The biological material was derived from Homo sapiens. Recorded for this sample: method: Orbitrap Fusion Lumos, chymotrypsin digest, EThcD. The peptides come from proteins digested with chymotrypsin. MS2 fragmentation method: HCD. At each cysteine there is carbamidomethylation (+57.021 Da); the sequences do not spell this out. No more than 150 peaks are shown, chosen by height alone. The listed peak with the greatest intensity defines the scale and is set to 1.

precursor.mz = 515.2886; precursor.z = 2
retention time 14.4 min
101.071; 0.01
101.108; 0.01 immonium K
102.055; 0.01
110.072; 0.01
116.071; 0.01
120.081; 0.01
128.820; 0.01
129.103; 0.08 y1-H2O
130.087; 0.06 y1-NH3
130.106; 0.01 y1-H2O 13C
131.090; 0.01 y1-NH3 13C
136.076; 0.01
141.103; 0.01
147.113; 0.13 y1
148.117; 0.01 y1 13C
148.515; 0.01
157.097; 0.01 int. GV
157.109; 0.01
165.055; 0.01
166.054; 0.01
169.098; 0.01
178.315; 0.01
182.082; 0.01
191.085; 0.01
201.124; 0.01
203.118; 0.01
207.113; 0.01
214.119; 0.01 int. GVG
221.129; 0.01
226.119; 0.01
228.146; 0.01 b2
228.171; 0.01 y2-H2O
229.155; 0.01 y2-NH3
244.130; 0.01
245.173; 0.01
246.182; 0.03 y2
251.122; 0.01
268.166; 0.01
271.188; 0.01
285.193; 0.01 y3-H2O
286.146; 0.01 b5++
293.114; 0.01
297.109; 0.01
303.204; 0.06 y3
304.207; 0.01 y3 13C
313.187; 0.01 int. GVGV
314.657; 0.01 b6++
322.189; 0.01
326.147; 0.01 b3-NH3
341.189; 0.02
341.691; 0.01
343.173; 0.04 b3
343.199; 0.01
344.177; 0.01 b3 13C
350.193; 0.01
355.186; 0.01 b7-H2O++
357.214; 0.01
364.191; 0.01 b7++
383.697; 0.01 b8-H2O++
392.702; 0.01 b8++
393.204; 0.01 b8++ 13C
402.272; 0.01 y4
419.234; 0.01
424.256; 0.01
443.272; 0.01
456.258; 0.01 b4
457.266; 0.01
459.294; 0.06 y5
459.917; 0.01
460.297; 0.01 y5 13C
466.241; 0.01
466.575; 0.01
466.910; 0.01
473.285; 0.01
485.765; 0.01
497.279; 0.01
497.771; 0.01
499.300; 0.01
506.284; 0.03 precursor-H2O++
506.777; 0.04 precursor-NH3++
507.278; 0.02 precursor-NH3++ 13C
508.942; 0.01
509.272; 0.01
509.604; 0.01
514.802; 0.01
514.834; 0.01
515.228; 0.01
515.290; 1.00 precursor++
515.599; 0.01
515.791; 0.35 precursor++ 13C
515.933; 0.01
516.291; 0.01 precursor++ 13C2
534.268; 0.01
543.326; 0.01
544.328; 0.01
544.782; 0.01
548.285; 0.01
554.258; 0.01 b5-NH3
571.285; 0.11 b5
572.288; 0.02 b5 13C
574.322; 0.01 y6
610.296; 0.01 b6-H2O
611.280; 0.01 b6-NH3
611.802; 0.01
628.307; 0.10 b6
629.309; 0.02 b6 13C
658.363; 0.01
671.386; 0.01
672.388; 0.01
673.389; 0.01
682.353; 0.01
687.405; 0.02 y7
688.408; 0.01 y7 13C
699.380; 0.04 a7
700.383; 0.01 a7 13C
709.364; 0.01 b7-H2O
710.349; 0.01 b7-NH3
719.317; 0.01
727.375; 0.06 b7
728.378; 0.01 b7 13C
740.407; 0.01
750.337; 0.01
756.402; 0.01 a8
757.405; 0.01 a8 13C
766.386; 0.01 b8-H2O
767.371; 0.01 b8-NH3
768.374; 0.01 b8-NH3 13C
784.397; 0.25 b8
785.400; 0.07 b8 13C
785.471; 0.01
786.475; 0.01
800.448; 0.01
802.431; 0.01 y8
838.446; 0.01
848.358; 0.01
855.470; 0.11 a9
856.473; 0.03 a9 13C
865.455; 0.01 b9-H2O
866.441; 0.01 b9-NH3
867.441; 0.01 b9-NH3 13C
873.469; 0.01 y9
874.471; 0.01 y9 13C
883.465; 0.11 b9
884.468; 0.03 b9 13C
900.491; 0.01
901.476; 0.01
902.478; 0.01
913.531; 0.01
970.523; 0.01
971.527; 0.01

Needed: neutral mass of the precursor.
1028.563 Da, which is the difference m/z − 1.00728 multiplied by 2.

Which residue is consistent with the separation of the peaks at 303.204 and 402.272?
Measured gap 99.068 versus residue mass 99.068: a match to valine (V).

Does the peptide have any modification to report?
No modification to report.

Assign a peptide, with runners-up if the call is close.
{"RADLDGVGVK": "almost certain, 99%"}

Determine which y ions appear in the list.
y1, y2, y3, y4, y5, y6, y7, y8 and y9.

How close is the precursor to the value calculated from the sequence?
+1.2 ppm, based on a calculated m/z of 515.2880.

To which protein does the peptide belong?
Pro-epidermal growth factor (EGF, P01133), residues 184 to 193.

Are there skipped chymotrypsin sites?
Number missed: 1, directly after L4.